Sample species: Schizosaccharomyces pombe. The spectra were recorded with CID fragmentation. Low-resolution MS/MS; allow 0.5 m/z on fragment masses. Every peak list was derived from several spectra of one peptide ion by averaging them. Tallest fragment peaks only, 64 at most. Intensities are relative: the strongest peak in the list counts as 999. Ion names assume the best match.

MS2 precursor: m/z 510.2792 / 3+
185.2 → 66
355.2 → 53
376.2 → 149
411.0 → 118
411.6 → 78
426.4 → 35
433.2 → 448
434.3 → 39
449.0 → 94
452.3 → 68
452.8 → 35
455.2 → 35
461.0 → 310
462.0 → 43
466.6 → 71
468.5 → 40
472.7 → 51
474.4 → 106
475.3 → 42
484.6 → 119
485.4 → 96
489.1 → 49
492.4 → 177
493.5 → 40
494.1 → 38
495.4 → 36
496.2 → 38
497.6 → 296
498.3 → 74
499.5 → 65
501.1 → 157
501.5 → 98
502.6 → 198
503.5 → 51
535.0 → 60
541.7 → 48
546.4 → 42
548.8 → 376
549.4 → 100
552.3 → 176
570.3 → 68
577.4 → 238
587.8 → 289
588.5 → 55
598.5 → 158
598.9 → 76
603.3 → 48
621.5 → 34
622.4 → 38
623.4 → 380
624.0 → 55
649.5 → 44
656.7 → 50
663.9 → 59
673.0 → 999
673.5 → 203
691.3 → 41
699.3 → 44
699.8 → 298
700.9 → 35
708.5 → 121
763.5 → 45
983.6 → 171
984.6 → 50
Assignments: b2 (185.2), b4 (355.2), y4 (376.2), b5 (426.4), y5 (433.2), y5 iso1 (434.3), y14^3 (449.0), y9^2 (452.3), b10^2 (492.4), y10^2 (502.6), y6 (546.4), b11^2 (548.8), y11^2 (552.3), b12^2 (577.4), y12^2 (587.8), y7 (603.3), y13^2 (623.4), b14^2 (649.5), y14^2 (673.0), y15^2 (708.5), b8 (763.5), b10 (983.6), b10 iso1 (984.6)
Proposed sequence: IAVAAVTHYGLGGSGR
Est. probability: 99%
Elemental formula: C67H109N21O20; Monoisotopic mass: 1527.8158 Da; Protein match: Peroxisomal targeting signal 2 receptor (pex7, P78798); Residues: 24-39; Organism: Schizosaccharomyces pombe; Residues the ladder does not order: G13-S14, G15-R16